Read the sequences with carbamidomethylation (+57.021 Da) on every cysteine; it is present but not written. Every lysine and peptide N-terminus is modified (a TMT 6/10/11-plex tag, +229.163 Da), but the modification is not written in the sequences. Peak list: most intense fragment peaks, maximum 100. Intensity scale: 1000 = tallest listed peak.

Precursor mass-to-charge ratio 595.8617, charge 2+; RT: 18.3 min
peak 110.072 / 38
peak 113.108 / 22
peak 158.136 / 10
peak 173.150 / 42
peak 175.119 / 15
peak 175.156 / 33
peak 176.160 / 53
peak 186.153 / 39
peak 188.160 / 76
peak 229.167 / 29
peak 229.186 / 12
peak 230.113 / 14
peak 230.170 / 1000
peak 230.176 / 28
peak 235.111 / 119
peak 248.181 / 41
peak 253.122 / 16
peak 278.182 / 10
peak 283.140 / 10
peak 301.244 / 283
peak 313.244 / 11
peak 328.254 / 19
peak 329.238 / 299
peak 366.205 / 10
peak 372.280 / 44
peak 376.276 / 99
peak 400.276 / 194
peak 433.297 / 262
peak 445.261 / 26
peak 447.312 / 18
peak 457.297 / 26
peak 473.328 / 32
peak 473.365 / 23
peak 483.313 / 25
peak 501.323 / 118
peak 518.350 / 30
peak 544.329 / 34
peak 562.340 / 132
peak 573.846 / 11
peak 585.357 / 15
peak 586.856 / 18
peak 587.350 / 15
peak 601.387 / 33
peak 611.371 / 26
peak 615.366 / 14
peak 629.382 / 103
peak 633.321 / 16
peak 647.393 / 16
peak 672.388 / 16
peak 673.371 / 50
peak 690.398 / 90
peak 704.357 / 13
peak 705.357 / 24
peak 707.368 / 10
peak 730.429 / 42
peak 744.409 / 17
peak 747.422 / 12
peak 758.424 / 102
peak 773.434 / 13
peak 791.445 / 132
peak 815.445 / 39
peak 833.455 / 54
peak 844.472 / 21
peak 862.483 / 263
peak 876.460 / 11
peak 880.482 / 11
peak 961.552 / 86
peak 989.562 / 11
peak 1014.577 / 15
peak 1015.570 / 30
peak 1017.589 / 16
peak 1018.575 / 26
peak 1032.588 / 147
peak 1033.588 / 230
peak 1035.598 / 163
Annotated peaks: y1 376.276, y2 433.297, y3 562.340, y4 690.398, y5 791.445, y6 862.483, b1 329.238, b2 400.276, b3 501.323, b4 629.382, b5 758.424, b6 815.445, y3-H2O 544.329, y4-H2O 672.388, y4-NH3 673.371, y5-H2O 773.434, y6-H2O 844.472, b3-H2O 483.313, b4-H2O 611.371, a1 301.244, a2 372.280, a3 473.328, a4 601.387, a5 730.429, p-H2O++ 586.856, p-NH3++ 587.350, internal TQ 230.113, whole tag 230.170
Candidates: {"VATQEGK": "99%"}
PTMs: only the fixed ones
Monoisotopic mass: 1189.7072 Da
Share of listed intensity explained: 67%
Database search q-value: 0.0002
Source protein: Gamma-glutamylcyclotransferase (GGCT, O75223)
Location: 112-118
Protein's organism: Homo sapiens

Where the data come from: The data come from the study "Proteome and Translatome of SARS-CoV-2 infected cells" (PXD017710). The analysed material came from Homo sapiens. Experimental condition: run type: fraction series; material: cells; fraction: 4. enzyme=trypsin. Instrument used: Q Exactive HF. Fragmentation used: HCD.